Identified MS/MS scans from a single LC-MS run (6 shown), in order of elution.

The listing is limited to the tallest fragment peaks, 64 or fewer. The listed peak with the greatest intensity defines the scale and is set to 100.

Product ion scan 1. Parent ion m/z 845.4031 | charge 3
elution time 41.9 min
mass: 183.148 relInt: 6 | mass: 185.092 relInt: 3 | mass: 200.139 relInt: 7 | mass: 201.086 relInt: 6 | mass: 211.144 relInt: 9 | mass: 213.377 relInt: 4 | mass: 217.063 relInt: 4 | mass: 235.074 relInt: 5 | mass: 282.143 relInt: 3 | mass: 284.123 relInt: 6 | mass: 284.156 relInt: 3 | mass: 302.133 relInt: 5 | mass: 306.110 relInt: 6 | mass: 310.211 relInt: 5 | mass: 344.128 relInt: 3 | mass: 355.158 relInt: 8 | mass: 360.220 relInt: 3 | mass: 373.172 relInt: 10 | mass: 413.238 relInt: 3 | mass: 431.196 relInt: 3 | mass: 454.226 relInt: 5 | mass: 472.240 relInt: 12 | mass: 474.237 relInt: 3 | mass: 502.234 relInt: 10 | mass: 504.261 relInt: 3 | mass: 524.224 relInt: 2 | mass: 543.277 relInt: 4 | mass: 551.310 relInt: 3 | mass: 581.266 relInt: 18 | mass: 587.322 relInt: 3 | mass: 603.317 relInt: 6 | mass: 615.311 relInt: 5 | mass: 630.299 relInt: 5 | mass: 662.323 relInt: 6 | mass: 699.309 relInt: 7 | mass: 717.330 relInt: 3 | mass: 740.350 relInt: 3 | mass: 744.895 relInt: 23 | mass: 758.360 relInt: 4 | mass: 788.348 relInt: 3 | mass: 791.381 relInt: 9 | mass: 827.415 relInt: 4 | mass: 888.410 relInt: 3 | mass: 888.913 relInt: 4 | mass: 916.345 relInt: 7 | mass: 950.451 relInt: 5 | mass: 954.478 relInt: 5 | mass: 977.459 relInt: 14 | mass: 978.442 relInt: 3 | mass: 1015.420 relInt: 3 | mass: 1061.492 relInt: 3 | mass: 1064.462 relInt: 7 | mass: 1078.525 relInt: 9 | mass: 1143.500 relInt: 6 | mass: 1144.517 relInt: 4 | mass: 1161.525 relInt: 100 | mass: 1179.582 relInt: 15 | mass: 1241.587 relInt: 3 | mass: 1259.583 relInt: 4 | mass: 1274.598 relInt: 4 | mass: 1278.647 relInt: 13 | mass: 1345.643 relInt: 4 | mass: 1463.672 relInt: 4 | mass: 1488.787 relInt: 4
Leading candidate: AETAVASQPVSM[+15.9949]ALPSGEEGTEEVK as its M+1 isotope 99%
Modifications: oxidation on M12
Explained intensity: 67%
Observed mass: 2533.187 Da (M+1 peak)
What each peak is: int LP-CO at 183.148, int PS at 185.092, b2 at 201.086, int LP at 211.144, int SM[+15.9949]-H2O at 217.063, int SM[+15.9949] at 235.074, b3-H2O at 284.123, b3 at 302.133, int SM[+15.9949]A at 306.110, b4-H2O at 355.158, b4 at 373.172, int PVSM[+15.9949] at 431.196, b5-H2O at 454.226, b5 at 472.240, int PVSM[+15.9949]A at 502.234, y4 at 504.261, y10-NH3²⁺ at 524.224, b6 at 543.277, y11²⁺ at 581.266, int PVSM[+15.9949]AL at 615.311, b7 at 630.299, y6 at 662.323, b8-H2O at 740.350, b8 at 758.360, y7 at 791.381, y17²⁺ at 888.410, y17²⁺ isotope at 888.913, b10 at 954.478, y9 at 977.459, y10 at 1064.462, y11-H2O at 1143.500, y11-NH3 at 1144.517, y11 at 1161.525, b13-H2O at 1241.587, b13 at 1259.583, y12 at 1274.598, y13 at 1345.643

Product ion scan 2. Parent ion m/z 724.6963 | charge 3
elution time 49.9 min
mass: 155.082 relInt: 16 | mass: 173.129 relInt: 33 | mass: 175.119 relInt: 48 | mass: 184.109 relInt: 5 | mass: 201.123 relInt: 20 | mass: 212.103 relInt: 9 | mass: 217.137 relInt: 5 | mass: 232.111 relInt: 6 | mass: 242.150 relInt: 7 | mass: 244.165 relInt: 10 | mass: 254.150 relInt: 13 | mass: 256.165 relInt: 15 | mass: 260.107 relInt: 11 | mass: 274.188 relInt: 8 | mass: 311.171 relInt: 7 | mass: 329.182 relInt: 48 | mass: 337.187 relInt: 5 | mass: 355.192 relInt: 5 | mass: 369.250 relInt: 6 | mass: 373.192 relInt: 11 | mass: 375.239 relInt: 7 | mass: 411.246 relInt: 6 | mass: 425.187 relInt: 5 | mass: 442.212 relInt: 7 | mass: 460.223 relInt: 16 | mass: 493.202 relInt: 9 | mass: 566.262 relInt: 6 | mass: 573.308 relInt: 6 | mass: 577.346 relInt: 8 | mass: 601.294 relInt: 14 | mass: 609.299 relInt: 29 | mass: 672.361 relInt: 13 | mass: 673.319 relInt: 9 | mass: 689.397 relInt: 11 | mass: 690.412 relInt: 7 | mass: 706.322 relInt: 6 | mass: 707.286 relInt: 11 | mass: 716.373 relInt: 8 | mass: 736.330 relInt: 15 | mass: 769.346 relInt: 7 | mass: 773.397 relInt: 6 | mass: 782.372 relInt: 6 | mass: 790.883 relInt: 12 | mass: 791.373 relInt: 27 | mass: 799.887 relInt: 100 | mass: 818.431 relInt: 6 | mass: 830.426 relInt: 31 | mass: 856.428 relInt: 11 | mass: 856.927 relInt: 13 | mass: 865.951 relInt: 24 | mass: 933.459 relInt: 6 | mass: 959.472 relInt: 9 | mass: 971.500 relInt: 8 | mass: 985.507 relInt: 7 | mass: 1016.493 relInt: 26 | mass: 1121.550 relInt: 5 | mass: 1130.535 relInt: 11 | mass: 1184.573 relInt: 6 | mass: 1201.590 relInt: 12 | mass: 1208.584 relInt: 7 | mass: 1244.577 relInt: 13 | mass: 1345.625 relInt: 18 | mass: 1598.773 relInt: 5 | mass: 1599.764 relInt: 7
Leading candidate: SLQMLPGVTNNGEGTGGFHVR as its M+1 isotope 99%
Modifications: none
Explained intensity: 66%
Observed mass: 2171.067 Da (M+1 peak)
What each peak is: int PG at 155.082, a2 at 173.129, y1 at 175.119, b2 at 201.123, int QM-CO at 232.111, int LQ at 242.150, int PGV at 254.150, int QM at 260.107, y2 at 274.188, b3-H2O at 311.171, b3 at 329.182, int LQM at 373.192, y3 at 411.246, b4-H2O at 442.212, b4 at 460.223, b5 at 573.308, y6 at 672.361, y13²⁺ at 673.319, y16-H2O²⁺ at 790.883, y16-NH3²⁺ at 791.373, y16²⁺ at 799.887, y8 at 830.426, y17²⁺ at 856.428, y17²⁺ isotope at 856.927, y9 at 959.472, y10 at 1016.493, y11 at 1130.535, y12 at 1244.577, y13 at 1345.625, y16 at 1598.773, y16 isotope at 1599.764

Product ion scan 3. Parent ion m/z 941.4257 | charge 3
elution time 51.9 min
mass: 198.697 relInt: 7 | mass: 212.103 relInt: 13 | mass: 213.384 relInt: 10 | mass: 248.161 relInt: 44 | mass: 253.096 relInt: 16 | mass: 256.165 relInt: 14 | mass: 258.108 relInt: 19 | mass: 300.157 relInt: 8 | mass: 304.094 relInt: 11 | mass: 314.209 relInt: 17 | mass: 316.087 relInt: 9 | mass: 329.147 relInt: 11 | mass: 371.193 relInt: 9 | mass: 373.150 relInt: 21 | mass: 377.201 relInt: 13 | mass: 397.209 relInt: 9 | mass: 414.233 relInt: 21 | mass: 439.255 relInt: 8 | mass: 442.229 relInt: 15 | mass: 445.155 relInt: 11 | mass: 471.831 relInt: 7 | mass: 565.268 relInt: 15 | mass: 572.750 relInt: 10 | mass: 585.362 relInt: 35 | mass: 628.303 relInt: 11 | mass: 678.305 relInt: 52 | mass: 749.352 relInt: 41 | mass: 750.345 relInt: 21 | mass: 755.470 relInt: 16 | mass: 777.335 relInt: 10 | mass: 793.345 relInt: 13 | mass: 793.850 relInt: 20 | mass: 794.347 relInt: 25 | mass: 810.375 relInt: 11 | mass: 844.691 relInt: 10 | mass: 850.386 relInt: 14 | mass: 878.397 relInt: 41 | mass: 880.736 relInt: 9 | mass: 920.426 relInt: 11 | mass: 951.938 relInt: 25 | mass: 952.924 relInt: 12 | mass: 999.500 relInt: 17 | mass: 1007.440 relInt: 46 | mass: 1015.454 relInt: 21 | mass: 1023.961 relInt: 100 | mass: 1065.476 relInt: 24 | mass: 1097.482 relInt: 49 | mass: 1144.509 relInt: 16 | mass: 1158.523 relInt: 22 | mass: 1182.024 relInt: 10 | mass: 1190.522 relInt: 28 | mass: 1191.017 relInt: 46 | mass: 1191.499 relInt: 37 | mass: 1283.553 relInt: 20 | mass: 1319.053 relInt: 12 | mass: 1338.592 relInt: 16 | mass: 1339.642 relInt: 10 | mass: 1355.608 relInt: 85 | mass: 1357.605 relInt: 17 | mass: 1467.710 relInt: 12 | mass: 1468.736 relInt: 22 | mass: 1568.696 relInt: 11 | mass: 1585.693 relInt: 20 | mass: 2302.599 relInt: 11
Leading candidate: LAAGEWM[+15.9949]GSFGLTEPNHGSNPSGMETK as its M+1 isotope 99%
Modifications: oxidation on M7
Explained intensity: 70%
Observed mass: 2821.255 Da (M+1 peak)
What each peak is: int PN at 212.103, y2 at 248.161, b3 at 256.165, int AGE at 258.108, int AAGE at 329.147, int GEW at 373.150, y3 at 377.201, a5 at 414.233, b5 at 442.229, y5 at 565.268, y11²⁺ at 572.750, b6 at 628.303, y13²⁺ at 678.305, y7 at 749.352, y15²⁺ at 793.345, y15²⁺ isotope at 793.850, y15²⁺ 2nd isotope at 794.347, y17²⁺ at 878.397, y18²⁺ at 951.938, y10 at 1007.440, y20-NH3²⁺ at 1015.454, y20²⁺ at 1023.961, y21-CH4SO²⁺ at 1065.476, y21²⁺ at 1097.482, y11 at 1144.509, y22-CH4SO²⁺ at 1158.523, y22-NH3²⁺ at 1182.024, y22²⁺ at 1190.522, y22²⁺ isotope at 1191.017, y24²⁺ at 1283.553, y25²⁺ at 1319.053, y13-NH3 at 1338.592, y13 at 1355.608, y15 at 1585.693

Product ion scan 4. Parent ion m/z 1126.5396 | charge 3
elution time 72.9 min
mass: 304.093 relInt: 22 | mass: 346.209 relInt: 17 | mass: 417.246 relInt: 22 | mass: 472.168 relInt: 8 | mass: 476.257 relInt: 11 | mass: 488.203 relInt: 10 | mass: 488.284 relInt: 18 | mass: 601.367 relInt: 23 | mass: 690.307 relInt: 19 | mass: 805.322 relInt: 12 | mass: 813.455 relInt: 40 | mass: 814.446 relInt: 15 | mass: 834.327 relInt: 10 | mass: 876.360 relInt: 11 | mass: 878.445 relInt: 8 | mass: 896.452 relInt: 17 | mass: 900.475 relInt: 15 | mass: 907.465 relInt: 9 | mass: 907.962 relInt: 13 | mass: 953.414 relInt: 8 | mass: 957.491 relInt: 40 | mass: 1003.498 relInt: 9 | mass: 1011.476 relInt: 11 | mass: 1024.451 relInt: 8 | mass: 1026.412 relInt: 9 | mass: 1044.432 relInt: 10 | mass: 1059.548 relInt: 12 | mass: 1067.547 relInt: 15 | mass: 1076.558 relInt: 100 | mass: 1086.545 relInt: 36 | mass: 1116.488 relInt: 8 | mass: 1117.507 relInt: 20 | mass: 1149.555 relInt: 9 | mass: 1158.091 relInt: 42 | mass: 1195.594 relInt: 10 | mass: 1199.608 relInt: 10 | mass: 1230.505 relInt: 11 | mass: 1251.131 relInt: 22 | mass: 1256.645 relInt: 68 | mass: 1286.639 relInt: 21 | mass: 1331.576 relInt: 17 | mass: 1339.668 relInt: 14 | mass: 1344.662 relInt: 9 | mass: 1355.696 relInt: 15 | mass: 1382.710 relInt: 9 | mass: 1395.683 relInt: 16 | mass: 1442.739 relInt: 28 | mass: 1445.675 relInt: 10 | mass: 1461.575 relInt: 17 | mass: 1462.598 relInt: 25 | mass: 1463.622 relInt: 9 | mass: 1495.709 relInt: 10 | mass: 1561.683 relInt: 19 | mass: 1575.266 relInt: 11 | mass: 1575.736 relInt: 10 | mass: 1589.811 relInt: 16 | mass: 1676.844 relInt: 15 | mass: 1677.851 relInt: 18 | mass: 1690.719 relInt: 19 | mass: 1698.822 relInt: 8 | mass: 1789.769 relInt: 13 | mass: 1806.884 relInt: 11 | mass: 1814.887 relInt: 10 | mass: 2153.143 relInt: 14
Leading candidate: VESGDTTDAWYPQLHSFSVGLEGSPDLAAAQK as its M+1 isotope 99%
Modifications: none
Explained intensity: 60%
Observed mass: 3376.597 Da (M+1 peak)
What each peak is: y3 at 346.209, y4 at 417.246, b5 at 488.203, y5 at 488.284, y6 at 601.367, b7 at 690.307, b8 at 805.322, y8 at 813.455, b9 at 876.360, y9 at 900.475, y18²⁺ at 907.465, y18²⁺ isotope at 907.962, y10 at 957.491, b10-H2O at 1044.432, y21-H2O²⁺ at 1067.547, y21²⁺ at 1076.558, y11 at 1086.545, y22-NH3²⁺ at 1149.555, y22²⁺ at 1158.091, y12 at 1199.608, y23²⁺ at 1251.131, y13 at 1256.645, y24²⁺ at 1286.639, y14 at 1355.696, y15 at 1442.739, y16 at 1589.811, y17 at 1676.844, y17 isotope at 1677.851

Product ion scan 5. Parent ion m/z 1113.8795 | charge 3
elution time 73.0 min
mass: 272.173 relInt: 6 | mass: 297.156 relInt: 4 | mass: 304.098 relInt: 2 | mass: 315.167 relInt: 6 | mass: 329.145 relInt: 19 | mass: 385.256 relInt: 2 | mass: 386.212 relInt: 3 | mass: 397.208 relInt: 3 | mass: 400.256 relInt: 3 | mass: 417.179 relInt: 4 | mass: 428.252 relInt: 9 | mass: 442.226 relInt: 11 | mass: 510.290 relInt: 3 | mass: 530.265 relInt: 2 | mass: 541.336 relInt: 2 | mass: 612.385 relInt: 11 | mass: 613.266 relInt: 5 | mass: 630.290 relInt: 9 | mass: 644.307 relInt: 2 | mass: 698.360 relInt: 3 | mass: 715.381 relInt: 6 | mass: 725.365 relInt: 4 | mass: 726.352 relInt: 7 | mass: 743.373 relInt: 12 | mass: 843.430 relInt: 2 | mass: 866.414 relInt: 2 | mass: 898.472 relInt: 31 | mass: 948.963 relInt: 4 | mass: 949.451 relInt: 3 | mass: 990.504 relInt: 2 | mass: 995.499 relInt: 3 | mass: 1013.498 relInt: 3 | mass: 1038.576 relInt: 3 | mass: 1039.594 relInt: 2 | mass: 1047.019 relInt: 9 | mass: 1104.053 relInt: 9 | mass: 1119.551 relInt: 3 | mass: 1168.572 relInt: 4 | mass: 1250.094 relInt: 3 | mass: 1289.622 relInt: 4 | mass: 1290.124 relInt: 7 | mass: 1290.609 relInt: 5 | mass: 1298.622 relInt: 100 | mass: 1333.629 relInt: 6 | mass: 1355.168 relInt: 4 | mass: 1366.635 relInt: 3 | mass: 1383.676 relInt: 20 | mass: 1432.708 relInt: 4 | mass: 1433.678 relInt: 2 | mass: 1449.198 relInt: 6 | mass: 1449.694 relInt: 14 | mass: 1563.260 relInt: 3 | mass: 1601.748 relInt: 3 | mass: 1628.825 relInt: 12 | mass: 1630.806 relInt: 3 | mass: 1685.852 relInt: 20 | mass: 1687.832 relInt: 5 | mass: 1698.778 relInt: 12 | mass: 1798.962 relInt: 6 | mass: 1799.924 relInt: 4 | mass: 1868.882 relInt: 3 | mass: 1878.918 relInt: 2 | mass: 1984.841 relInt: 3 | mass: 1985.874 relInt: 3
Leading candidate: NVDLMGLPYENPVTGGSVYYRN[+0.9840]GNDIINPR as its M+1 isotope 90%
Modifications: deamidation on N22
Explained intensity: 69%
Observed mass: 3338.617 Da (M+1 peak)
What each peak is: y2 at 272.173, int VTGG at 315.167, b3 at 329.145, y3 at 386.212, int DLMG at 417.179, b4 at 442.226, y5 at 612.385, b6-NH3 at 613.266, b6 at 630.290, a7 at 715.381, b7-H2O at 725.365, b7-NH3 at 726.352, b7 at 743.373, y8 at 898.472, y17²⁺ at 948.963, y9-H2O at 995.499, y9 at 1013.498, y19²⁺ at 1047.019, y20²⁺ at 1104.053, y21²⁺ at 1168.572, y22²⁺ at 1250.094, y23-H2O²⁺ at 1289.622, y23-NH3²⁺ at 1290.124, y23²⁺ at 1298.622, y24²⁺ at 1355.168, y25²⁺ at 1383.676, y26²⁺ at 1449.198, y26²⁺ isotope at 1449.694, y28²⁺ at 1563.260, y17-H2O at 1878.918

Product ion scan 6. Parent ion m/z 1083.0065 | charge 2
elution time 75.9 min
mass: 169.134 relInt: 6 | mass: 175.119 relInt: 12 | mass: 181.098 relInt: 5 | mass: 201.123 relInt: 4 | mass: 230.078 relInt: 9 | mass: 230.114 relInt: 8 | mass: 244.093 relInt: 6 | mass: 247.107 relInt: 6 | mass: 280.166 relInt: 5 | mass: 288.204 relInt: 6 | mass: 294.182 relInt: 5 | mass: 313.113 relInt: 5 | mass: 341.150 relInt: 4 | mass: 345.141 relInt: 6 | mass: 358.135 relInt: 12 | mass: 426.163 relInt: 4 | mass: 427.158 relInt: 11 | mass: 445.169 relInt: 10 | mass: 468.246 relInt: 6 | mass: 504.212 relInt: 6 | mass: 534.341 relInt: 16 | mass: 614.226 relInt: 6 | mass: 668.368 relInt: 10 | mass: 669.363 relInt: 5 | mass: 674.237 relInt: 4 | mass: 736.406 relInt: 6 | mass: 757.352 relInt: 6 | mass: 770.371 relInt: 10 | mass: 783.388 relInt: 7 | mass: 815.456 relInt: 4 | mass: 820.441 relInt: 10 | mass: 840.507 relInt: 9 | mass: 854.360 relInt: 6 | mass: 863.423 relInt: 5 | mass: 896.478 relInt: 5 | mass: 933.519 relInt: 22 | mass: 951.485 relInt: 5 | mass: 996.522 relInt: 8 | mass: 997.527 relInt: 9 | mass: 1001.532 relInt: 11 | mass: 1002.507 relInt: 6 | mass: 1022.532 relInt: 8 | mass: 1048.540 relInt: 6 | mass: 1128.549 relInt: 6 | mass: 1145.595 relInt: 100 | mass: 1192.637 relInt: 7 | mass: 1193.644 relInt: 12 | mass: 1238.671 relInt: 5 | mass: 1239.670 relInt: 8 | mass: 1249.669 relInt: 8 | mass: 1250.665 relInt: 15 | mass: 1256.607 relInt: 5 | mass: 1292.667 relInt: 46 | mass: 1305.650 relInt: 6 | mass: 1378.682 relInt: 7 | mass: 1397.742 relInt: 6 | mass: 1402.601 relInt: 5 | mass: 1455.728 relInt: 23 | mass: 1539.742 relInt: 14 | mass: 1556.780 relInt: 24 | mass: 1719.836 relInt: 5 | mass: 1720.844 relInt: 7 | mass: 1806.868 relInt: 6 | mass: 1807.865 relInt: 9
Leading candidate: NDQSYTYFPDINGDFVIR as its M+1 isotope 99%
Modifications: none
Explained intensity: 54%
Observed mass: 2163.998 Da (M+1 peak)
What each peak is: y1 at 175.119, b2 at 230.078, int DQ at 244.093, y2 at 288.204, b3 at 358.135, b4-H2O at 427.158, b4 at 445.169, y4 at 534.341, y8 at 933.519, y9 at 1048.540, y10 at 1145.595, y11 at 1292.667, y12 at 1455.728, y13-NH3 at 1539.742, y13 at 1556.780, y14 at 1719.836, y14 isotope at 1720.844, y15 at 1806.868, y15 isotope at 1807.865

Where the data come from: The origin of the sample is Maribacter sp. MAR_2009_72. Sample details: strain: MAR_2009_72 (DSM 29384); material: cells; medium: HaHa_100V with 0.3 g/L casamino acids; treatment: galactose; dose: 2 g/L; time: harvest at OD600 0.25. The digestion used trypsin. The instrument in this experiment was Q Exactive HF; ions were fragmented by HCD.